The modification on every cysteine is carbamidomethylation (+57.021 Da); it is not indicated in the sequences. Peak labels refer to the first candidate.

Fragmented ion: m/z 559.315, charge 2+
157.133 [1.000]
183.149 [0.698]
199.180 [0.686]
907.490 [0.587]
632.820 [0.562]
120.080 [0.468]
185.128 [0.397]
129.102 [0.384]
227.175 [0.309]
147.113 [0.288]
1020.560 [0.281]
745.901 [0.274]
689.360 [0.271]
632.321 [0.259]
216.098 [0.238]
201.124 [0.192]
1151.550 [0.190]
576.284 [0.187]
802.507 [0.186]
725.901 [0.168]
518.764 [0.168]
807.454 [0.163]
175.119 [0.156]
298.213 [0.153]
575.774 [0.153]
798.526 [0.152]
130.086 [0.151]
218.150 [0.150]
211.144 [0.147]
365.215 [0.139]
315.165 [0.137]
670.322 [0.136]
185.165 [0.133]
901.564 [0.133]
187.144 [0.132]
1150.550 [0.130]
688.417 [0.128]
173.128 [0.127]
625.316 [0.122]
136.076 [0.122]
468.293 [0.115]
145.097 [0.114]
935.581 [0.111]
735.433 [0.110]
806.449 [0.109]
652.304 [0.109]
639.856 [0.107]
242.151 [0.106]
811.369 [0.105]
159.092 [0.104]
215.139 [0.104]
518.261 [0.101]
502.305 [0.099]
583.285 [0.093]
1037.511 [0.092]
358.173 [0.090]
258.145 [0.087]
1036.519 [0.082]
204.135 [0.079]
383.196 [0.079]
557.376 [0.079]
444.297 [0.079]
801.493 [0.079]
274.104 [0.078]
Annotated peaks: immonium F at 120.080; y1-H2O at 129.102; y1-NH3 at 130.086; y1 at 147.113; a2 at 183.149; b2 at 211.144; internal-GLS at 258.145; y3 at 365.215; b4 at 383.196; y7 at 735.433; b9-H2O at 806.449; y9 at 907.490; y10 at 1020.560
Matches:
1. PLGDGLSLAFK (98%)
Modifications: none
Bond coverage: 5 of 10
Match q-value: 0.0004
Taxon: Cricetulus griseus
Neutral mass: 1116.615 Da

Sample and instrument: The sample material stems from Cricetulus griseus. Experimental condition: strain: CHO-K1 (monoclonal antibody producing); material: cells; medium: SFM-II; treatment: temperature shift to 31 °C. Protease used: trypsin. Instrument = Orbitrap Eclipse; fragmentation = HCD.